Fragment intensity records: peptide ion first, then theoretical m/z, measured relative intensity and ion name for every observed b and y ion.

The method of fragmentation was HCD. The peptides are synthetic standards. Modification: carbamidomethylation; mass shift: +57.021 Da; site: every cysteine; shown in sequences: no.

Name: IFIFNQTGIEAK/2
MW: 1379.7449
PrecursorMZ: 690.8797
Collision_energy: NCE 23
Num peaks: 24
147.113 4 y1
218.150 12 y2
261.160 100 b2
347.193 14 y3
374.244 28 b3
430.727 1 y8^2
460.277 3 y4
504.261 4 y9^2
517.298 11 y5
521.312 4 b4
560.803 26 y10^2
618.346 18 y6
634.338 11 y11^2
635.355 3 b5
746.404 13 y7
763.414 2 b6
860.447 31 y8
864.461 1 b7
921.483 1 b8
1007.516 56 y9
1034.567 2 b9
1120.600 41 y10
1163.609 2 b10
1267.668 4 y11

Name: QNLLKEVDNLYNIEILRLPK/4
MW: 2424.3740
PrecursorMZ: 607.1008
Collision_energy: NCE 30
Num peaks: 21
147.113 7 y1
244.166 11 y2
420.255 2 y10^3
434.784 4 y7^2
491.326 10 y8^2
513.351 8 y4
548.348 31 y9^2
626.435 9 y5
629.880 100 y10^2
686.422 27 y11^2
726.414 4 b6
728.431 4 y18^3
739.519 10 y6
743.443 35 y12^2
766.446 3 y19^3
800.956 51 y13^2
850.491 12 y14^2
868.561 20 y7
915.012 15 y15^2
981.646 5 y8
1095.688 8 y9

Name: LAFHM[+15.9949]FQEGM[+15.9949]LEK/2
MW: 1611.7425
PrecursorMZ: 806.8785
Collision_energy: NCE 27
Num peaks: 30
147.113 25 y1
185.128 12 b2
276.155 21 y2
332.197 4 b3
389.239 17 y3
469.256 40 b4
536.275 4 y4
539.245 13 b9^2
572.754 3 y9^2
593.296 24 y5
612.762 22 b10^2
616.291 26 b5
641.284 100 y10^2
669.305 5 b11^2
714.818 90 y11^2
722.339 17 y6
733.826 9 b12^2
750.336 26 y12^2
763.360 17 b6
850.398 16 y7
891.418 14 b7
997.466 44 y8
1020.461 17 b8
1077.482 9 b9
1144.501 37 y9
1224.518 13 b10
1281.560 12 y10
1337.602 8 b11
1428.629 3 y11
1466.644 10 b12

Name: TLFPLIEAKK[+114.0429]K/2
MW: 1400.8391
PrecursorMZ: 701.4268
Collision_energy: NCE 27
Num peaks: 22
147.113 4 y1
215.139 42 b2
362.207 14 b3
389.251 4 y2
415.758 2 y6^2
459.260 3 b4
472.300 2 y7^2
507.305 3 b9^2
517.346 3 y3
520.827 100 y8^2
572.344 2 b5
588.383 7 y4
594.361 88 y9^2
650.903 2 y10^2
685.428 3 b6
717.425 16 y5
830.509 13 y6
943.594 8 y7
1013.603 4 b9
1040.646 77 y8
1187.715 13 y9
1255.741 2 b10

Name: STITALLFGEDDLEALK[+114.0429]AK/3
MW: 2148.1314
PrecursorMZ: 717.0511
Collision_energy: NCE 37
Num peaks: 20
147.113 25 y1
189.087 41 b2
218.150 45 y2
302.171 5 b3
403.219 12 b4
460.288 100 y3
474.256 18 b5
573.372 54 y4
587.340 11 b6
644.409 84 y5
700.424 3 b7
725.365 5 y12^2
773.452 63 y6
886.536 27 y7
1001.563 18 y8
1116.589 24 y9
1245.632 8 y10
1302.654 43 y11
1449.722 25 y12
1562.806 4 y13

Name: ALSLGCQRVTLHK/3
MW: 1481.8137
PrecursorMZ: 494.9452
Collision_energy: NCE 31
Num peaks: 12
147.113 6 y1
185.128 20 b2
272.160 5 b3
284.172 9 y2
397.256 2 y3
498.303 2 y4
521.285 2 y8^2
549.795 29 y9^2
606.338 16 y10^2
649.854 100 y11^2
706.396 4 y12^2
1098.584 2 y9

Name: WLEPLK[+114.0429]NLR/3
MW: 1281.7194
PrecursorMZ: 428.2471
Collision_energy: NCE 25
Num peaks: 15
175.119 15 y1
288.203 16 y2
300.171 18 b2
322.696 20 y4^2
379.238 6 y5^2
402.246 71 y3
427.764 100 y6^2
429.213 14 b3
492.285 9 y7^2
526.266 5 b4
548.827 9 y8^2
639.350 9 b5
644.384 39 y4
757.468 6 y5
854.521 16 y6

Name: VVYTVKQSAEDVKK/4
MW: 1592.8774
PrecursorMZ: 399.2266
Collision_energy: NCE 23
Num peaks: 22
147.113 3 y1
187.642 7 y3^2
199.144 15 b2
245.155 2 y4^2
275.208 2 y2
309.676 2 y5^2
345.195 1 y6^2
374.276 3 y3
377.884 1 y10^3
388.711 2 y7^2
411.566 5 y11^3
465.921 100 y12^3
489.303 5 y4
498.944 20 y13^3
516.788 7 y9^2
566.322 18 y10^2
616.846 40 y11^2
618.346 9 y5
689.383 3 y6
698.378 8 y12^2
776.415 2 y7
904.473 1 y8

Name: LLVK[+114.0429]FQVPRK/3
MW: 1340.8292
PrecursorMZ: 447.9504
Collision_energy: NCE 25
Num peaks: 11
227.175 15 b2
387.735 3 y6^2
400.267 17 y3
499.335 6 y4
508.804 23 y7^2
558.338 100 y8^2
614.880 36 y9^2
627.394 5 y5
774.462 13 y6
843.509 1 b6
1016.600 2 y7

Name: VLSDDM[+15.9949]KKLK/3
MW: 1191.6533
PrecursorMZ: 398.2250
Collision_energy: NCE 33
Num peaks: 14
147.113 86 y1
213.160 23 b2
260.197 41 y2
332.215 18 y5^2
388.292 36 y3
389.728 31 y6^2
447.242 30 y7^2
490.758 100 y8^2
516.387 27 y4
547.300 22 y9^2
663.422 17 y5
778.449 21 y6
893.476 19 y7
980.508 28 y8

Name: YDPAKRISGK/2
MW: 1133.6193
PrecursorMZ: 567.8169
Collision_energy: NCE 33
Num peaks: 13
147.113 6 y1
204.134 3 y2
279.098 6 b2
291.166 2 y3
380.245 2 y7^2
428.772 100 y8^2
486.285 9 y9^2
560.352 5 y5
688.446 10 y6
759.484 14 y7
856.536 33 y8
971.563 2 y9
988.521 1 b9

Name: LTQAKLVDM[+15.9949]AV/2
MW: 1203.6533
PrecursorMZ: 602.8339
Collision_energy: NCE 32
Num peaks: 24
118.086 43 y1
189.123 86 y2
215.139 100 b2
336.159 18 y3
343.198 19 b3
396.220 13 y7^2
414.235 34 b4
435.258 26 b8^2
451.186 16 y4
495.768 2 y9^2
508.776 24 b9^2
542.330 14 b5
544.294 3 b10^2
550.254 3 y5
655.414 28 b6
663.338 5 y6
754.482 25 b7
791.433 19 y7
862.470 29 y8
869.509 31 b8
990.529 21 y9
1016.544 11 b9
1087.582 8 b10
1091.577 8 y10

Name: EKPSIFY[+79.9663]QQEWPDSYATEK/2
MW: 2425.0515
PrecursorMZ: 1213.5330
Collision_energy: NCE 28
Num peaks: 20
258.145 6 b2
276.155 5 y2
377.203 16 y3
442.230 5 b4
448.240 9 y4
555.314 5 b5
611.304 13 y5
698.336 25 y6
813.362 6 y7
910.415 100 y8
1073.470 9 b8
1075.959 15 b17^2
1084.964 91 y17^2
1096.495 51 y9
1225.537 19 y10
1330.572 6 b10
1481.654 9 y12
1516.651 22 b11
1724.684 8 y13
1871.752 7 y14